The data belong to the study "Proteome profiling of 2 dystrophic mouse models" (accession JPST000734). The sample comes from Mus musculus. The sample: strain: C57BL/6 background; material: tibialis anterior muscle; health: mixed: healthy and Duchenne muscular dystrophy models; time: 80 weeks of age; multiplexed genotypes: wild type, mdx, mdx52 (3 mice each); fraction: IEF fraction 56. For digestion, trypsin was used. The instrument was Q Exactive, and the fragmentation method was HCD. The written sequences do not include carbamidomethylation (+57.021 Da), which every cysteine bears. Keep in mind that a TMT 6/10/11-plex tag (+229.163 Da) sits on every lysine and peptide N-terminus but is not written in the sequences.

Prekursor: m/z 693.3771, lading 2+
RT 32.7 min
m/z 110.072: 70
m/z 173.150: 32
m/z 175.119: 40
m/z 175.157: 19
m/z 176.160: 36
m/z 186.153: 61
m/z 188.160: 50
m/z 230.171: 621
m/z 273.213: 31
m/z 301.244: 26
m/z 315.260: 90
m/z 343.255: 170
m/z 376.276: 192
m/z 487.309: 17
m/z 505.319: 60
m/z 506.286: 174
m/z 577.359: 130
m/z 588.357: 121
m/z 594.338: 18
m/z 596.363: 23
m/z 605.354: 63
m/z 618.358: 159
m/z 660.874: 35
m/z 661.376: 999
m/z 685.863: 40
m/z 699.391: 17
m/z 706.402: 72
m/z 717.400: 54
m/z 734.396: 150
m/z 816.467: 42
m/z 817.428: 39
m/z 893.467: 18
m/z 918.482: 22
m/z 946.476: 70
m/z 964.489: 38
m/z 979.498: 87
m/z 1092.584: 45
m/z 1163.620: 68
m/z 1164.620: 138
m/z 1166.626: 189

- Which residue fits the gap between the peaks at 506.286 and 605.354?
  Gap of 99.068 observed, consistent with residue mass 99.068 for valine (V).

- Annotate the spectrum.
  230.171 tag ion | 315.260 a1 | 343.255 b1 | 376.276 y1 | 487.309 y2-H2O | 505.319 y2 | 506.286 b2 | 577.359 a3 | 588.357 y3-CH4SO | 605.354 b3 | 661.376 prec-CH4SO²⁺ | 706.402 a4 | 717.400 y4-CH4SO | 734.396 b4 | 816.467 y5-CH4SO | 817.428 b5-CH4SO | 946.476 b6-CH4SO | 979.498 y6-CH4SO

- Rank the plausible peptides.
  LM[+31.9898]VEM[+15.9949]EK
Estimated probability: 90%
Other contenders: nothing close